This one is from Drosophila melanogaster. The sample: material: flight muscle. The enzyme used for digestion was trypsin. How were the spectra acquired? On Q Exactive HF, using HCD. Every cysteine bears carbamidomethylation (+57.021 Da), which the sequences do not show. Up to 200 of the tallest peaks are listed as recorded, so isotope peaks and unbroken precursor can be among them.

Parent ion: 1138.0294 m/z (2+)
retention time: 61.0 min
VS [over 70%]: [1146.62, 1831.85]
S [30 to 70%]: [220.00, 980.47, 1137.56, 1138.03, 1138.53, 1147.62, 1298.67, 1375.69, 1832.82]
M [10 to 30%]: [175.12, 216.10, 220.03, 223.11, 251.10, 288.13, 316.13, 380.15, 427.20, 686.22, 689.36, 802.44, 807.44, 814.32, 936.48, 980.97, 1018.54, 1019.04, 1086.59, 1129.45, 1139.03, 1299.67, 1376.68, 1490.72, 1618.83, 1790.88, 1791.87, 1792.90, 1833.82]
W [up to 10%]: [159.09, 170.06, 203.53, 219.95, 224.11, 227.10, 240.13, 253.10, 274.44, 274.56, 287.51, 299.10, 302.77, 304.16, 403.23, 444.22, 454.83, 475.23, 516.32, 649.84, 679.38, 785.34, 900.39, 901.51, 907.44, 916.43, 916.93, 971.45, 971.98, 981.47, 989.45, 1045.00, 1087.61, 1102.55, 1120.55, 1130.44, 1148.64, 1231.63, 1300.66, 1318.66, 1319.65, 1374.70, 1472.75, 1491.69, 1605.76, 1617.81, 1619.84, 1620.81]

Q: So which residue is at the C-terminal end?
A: R (arginine).

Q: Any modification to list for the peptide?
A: No, there is none to report.

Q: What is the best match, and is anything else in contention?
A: WEKPEDDGGDPIEQYLVER
Assignment confidence: 99%
Runners-up: none in contention

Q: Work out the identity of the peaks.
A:
y_9: 1146.62
y_16: 1831.85
parent(2+)+i: 1138.53
parent(2+): 1138.03
y_9+i: 1147.62
y_17(2+): 980.47
y_12: 1375.69
b_2: 316.13
b_10: 1129.45
y_13: 1490.72
a_2: 288.13
parent(2+)+2i: 1139.03
y_6: 807.44
y_7: 936.48
y_1: 175.12
b_3-NH3: 427.20
y_9+2i: 1148.64
y_11-H2O: 1300.66
y_14: 1605.76
y_3: 403.23
y_2: 304.16
b_10+i: 1130.44
y_16(2+): 916.43
y_5: 679.38
internal PE: 227.10
y_4: 516.32
y_16(2+)+i: 916.93
Imm-W: 159.09
y_17-H2O(2+): 971.45
b_6: 785.34
y_11: 1318.66
b_7: 900.39
y_11+i: 1319.65
y_18(2+): 1045.00
b_3: 444.22

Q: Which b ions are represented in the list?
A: b2, b3, b6, b7 and b10.

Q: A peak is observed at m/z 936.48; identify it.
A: m/z 936.48 is identified as y_7, representing the last 7 residues (EQYLVER), charge 1+.

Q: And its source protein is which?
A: Bent, isoform F (bt, D1YSG0), residues 3910 to 3928.